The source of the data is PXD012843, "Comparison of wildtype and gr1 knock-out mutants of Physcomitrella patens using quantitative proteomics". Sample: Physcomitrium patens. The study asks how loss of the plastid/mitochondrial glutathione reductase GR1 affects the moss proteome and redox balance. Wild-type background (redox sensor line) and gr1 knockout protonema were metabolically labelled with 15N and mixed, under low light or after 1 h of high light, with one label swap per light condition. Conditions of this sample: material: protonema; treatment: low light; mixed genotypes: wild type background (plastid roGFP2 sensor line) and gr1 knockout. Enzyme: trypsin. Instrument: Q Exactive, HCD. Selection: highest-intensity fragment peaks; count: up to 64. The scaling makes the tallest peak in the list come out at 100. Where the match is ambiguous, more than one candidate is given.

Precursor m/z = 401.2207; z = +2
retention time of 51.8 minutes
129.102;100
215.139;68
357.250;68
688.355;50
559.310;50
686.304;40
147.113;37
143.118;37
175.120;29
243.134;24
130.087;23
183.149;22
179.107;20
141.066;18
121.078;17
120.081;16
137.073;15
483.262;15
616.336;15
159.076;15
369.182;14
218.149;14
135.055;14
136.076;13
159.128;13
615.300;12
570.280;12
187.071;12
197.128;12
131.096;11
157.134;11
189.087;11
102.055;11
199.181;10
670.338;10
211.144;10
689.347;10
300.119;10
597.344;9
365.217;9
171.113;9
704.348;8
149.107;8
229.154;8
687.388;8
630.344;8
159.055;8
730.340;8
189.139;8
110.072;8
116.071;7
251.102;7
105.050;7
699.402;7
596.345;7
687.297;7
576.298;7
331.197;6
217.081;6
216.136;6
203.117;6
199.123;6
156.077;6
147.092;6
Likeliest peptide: LESDPIK
Conf.: 0.90
Other possibilities: none close
Mods: none
Chemical formula: C35H60N8O13
Theoretical neutral mass: 800.4280 Da
Precursor error: -1.4 ppm
Explained intensity: 42%
Cleavages seen: 4 of 6
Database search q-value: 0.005
Source protein: Glucose-6-phosphate isomerase (LOC112278436, A0A2K1IAL8)
Location: 99-105
Protein's organism: Physcomitrium patens
Neutral mass: 800.427 Da
Order not shown by the fragments: S3-D4, P5-I6
Annotated peaks:
102.055 → imm E
129.102 → y1-H2O
130.087 → y1-NH3
147.113 → y1
215.139 → a2
243.134 → b2
300.119 → int SDP
357.250 → y3
559.310 → y5
670.338 → y6-H2O
688.355 → y6